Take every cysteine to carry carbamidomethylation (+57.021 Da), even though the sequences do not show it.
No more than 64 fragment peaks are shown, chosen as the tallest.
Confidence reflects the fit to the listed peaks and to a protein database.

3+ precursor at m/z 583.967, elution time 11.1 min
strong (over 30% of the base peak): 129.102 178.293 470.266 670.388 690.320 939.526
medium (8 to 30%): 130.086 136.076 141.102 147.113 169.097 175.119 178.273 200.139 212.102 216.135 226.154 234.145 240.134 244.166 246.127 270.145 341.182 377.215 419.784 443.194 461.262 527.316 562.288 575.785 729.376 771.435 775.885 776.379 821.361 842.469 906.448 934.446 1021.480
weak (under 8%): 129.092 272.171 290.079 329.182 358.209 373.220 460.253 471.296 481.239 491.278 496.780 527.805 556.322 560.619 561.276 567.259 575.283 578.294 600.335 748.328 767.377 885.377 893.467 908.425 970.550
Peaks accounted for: y1-H2O = 129.102, y1-NH3 = 130.086, imm(Y) = 136.076, y1 = 147.113, b2 = 200.139, y2-H2O = 226.154, y2 = 244.166, b3 = 329.182, y3-NH3 = 341.182, y3 = 358.209, y4 = 471.296, b9-NH3++ = 567.259, b9++ = 575.785, prec-NH3+++ = 578.294, y5 = 600.335, y6 = 729.376, y12-NH3++ = 767.377, y12++ = 775.885, y12++ iso1 = 776.379, y7 = 842.469, b7 = 908.425, y8 = 970.550
Candidate sequences:
1. AKECYQKIEEINPK - almost certain, 99%
Monoisotopic mass: 1748.8767 Da | Matched intensity: 34% | Bond coverage: 10 of 13 | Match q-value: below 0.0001 | Protein's organism: Mus musculus | Neutral mass: 1748.879 Da | Residues the ladder does not order: A1-K2, C4-Q6

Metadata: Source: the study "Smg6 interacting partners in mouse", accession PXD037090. The sample was obtained from Mus musculus. The digest was prepared with trypsin. Measured on LTQ Orbitrap Elite (HCD).